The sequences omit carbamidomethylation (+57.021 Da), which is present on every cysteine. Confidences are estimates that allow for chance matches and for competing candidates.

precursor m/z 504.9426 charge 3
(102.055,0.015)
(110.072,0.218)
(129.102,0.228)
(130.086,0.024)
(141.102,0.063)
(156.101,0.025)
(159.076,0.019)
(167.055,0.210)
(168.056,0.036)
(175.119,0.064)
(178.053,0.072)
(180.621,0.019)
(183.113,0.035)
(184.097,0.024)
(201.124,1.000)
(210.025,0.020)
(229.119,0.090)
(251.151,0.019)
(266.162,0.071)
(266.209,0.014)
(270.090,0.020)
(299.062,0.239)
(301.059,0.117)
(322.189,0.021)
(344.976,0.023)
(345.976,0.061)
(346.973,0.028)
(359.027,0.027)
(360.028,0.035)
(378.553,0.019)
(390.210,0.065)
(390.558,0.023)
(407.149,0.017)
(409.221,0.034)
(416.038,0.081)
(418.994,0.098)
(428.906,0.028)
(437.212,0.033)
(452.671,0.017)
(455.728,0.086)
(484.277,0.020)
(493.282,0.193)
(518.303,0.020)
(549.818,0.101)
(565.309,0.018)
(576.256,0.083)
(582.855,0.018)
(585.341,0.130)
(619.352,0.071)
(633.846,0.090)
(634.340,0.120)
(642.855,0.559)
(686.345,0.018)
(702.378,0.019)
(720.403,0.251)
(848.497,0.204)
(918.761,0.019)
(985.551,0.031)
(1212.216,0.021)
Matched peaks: 110.072 -> immonium H | 175.119 -> y1 | 201.124 -> a2 | 229.119 -> b2 | 251.151 -> LH internal | 266.162 -> HK internal | 322.189 -> ALH internal | 390.210 -> y3 | 428.906 -> y11³⁺ | 437.212 -> N(+0.98)ALH internal | 484.277 -> y8-H2O²⁺ | 493.282 -> y8²⁺ | 518.303 -> y4 | 549.818 -> y9²⁺ | 585.341 -> y10²⁺ | 619.352 -> y5 | 633.846 -> y11-H2O²⁺ | 634.340 -> y11-NH3²⁺ | 642.855 -> y11²⁺ | 720.403 -> y6 | 848.497 -> y7 | 985.551 -> y8
Assignment: DLN(+0.98)ALHKTTKSQR, almost certain
PTMs: deamidation on N3; Formula: C63H109N21O22; Monoisotopic mass: 1511.8056 Da; Error: +0.2 ppm; Bond coverage: 10 of 12; Protein match: Semenogelin-1 (SEMG1, P04279); Position in protein: 86-98; Precursor neutral mass: 1511.806 Da; Order taken from the database: D1-L2, S11-Q12

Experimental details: Sample species: Homo sapiens. Sample details: material: ejaculated spermatozoa. Frag. method: HCD.